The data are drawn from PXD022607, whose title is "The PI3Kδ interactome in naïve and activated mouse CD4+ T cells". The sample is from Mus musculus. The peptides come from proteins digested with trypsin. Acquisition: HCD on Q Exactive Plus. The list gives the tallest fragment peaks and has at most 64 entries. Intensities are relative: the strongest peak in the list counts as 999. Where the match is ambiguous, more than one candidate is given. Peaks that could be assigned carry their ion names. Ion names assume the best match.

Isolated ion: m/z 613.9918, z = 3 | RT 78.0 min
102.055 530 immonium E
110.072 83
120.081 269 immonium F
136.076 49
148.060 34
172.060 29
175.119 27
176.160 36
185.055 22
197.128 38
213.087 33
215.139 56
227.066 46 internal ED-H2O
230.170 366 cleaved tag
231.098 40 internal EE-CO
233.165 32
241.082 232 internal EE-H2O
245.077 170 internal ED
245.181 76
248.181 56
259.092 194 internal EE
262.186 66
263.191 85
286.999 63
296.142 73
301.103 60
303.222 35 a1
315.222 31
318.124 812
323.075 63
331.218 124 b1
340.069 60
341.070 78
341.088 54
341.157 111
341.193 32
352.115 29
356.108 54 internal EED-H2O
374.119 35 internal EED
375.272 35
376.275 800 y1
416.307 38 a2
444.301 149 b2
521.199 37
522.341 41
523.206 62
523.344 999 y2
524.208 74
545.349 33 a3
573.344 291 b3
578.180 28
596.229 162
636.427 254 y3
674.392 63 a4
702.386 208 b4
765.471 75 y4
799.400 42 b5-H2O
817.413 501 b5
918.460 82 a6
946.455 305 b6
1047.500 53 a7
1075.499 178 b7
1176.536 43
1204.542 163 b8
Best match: [TMT6plex]-TLEEDEEELFK[TMT6plex]
Conf.: 99%
Elemental formula: C76[13C]8H132N14[15N]2O29; Calculated monoisotopic mass: 1838.9555 Da; Error: -1.1 ppm; Intensity explained: 70%; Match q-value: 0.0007; Observed mass: 1838.954 Da; Residues whose order the peaks leave open: none